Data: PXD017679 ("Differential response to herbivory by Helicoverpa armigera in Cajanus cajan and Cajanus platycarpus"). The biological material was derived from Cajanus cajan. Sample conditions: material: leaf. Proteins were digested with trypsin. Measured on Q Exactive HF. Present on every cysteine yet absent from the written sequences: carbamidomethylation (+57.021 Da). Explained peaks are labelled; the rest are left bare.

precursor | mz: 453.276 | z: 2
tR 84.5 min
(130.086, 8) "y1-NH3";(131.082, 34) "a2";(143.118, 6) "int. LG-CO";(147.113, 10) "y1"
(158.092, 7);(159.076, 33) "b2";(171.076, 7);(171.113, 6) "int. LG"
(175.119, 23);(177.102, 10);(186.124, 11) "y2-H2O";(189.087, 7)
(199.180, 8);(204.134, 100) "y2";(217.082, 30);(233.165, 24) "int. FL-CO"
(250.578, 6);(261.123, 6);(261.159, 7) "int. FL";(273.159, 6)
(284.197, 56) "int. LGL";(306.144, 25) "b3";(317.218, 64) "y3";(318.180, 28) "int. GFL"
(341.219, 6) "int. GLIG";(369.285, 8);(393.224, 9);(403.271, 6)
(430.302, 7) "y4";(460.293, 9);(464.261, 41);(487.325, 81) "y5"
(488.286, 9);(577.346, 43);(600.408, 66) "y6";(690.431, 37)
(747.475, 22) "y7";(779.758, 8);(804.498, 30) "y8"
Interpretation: TGFLGLIGK
Chance of being right: 99%
Other contenders: nothing close
PTMs: none | Elemental formula: C43H72N10O11 | Theoretical neutral mass: 904.5382 Da | Cleavages seen: 8 of 8 | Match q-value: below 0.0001 | Taxon: Cajanus cajan | Neutral mass: 904.537 Da | Stretches of unproven order: none